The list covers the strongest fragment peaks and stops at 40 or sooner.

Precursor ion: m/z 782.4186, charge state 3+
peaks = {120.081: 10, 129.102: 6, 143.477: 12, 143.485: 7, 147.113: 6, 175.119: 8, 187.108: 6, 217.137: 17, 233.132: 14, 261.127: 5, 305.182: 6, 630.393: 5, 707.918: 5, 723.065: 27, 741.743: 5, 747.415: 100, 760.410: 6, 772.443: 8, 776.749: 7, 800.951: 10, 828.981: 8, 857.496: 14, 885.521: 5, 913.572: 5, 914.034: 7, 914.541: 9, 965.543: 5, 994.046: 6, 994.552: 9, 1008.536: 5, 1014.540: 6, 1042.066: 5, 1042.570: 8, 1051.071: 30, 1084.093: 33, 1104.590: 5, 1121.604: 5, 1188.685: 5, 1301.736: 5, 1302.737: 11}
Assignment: MINC(+57.02)LLE(+57.02)LLELRVDTVAGTK
Probability correct: 35%
Not ruled out: something else (65%)
Precursor neutral mass: 2344.234 Da
Fragment annotation:
147.113: y1
305.182: y3
1301.736: y12
707.918: y13++
800.951: y14++
857.496: y15++
914.034: y16++
994.046: y17++
1051.071: y18++
129.102: y1-H2O
1042.066: y18-H2O++
217.137: a2
776.749: p-NH3+++
914.541: y16++ iso1
994.552: y17++ iso1
1042.570: y18-H2O++ iso1

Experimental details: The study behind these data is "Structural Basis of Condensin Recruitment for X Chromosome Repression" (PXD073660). Sample source (organism): Caenorhabditis elegans. Recorded for this sample: treatment: BS3 cross-linking; dose: 0.5 mM BS3; extract: in-gel trypsin digest of cross-linked bands. Digestion enzyme: trypsin. The instrument used was Orbitrap Ascend.